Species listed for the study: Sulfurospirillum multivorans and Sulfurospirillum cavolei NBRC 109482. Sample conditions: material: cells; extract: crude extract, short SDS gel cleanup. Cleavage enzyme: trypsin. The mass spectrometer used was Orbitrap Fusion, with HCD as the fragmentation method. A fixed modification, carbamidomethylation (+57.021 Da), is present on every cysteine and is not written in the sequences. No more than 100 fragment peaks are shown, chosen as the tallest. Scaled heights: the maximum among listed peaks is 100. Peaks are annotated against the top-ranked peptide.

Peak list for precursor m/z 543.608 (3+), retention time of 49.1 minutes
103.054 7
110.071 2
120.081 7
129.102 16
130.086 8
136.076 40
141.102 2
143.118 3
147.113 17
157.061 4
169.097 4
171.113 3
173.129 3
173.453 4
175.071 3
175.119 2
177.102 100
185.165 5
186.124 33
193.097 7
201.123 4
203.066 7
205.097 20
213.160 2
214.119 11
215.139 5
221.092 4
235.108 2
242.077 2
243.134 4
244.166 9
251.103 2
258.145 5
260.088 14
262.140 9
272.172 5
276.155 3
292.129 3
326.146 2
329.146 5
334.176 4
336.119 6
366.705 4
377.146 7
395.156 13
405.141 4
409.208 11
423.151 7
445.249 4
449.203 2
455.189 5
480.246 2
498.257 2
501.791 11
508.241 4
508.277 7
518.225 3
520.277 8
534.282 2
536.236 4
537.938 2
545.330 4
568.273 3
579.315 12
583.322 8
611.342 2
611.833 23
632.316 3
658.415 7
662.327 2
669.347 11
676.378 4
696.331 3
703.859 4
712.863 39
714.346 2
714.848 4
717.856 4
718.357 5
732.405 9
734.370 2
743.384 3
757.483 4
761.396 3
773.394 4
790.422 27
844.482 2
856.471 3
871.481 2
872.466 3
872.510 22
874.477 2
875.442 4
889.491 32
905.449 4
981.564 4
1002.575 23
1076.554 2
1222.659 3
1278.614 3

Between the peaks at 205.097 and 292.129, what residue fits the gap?
For a gap of 87.032, the match is serine (S), with residue mass 87.032.

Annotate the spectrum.
- 147.113: y1
- 276.155: y2
- 520.277: y4
- 676.378: y5
- 790.422: y6
- 889.491: y7
- 445.249: y7(2+)
- 1002.575: y8
- 501.791: y8(2+)
- 583.322: y9(2+)
- 1222.659: y10
- 611.833: y10(2+)
- 669.347: y11(2+)
- 712.863: y12(2+)
- 205.097: b2
- 292.129: b3
- 129.102: y1-H2O
- 130.086: y1-NH3
- 258.145: y2-H2O
- 773.394: y6-NH3
- 871.481: y7-H2O
- 872.466: y7-NH3
- 703.859: y12-H2O(2+)
- 177.102: a2
- 175.071: int SD-CO
- 185.165: int LV-CO
- 186.124: int VN-CO
- 193.097: int GY-CO
- 203.066: int SD
- 213.160: int LV
- 214.119: int VN
- 221.092: int GY
- 235.108: int FS
- 242.077: int SDG-H2O
- 260.088: int SDG
- 334.176: int GYL
- 336.119: int DGY
- 423.151: int SDGY
- 449.203: int DGYL
- 120.081: imm F
- 136.076: imm Y

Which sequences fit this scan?
GFSDGYLVNRPFEK
Confidence: 99%

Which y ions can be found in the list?
y1, y2, y4, y5, y6, y7, y8, y9, y10, y11 and y12.

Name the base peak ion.
The peak at m/z 177.102 belongs to a2, i.e. the first 2 residues (GF), charge 1+, minus CO.

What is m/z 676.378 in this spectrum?
The m/z 676.378 peak is y5, meaning the last 5 residues (RPFEK), charge 1+.

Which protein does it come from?
Peptidase, U32 family (SMUL_2299, A0AA86APS6, Sulfurospirillum multivorans), residues 297 to 310.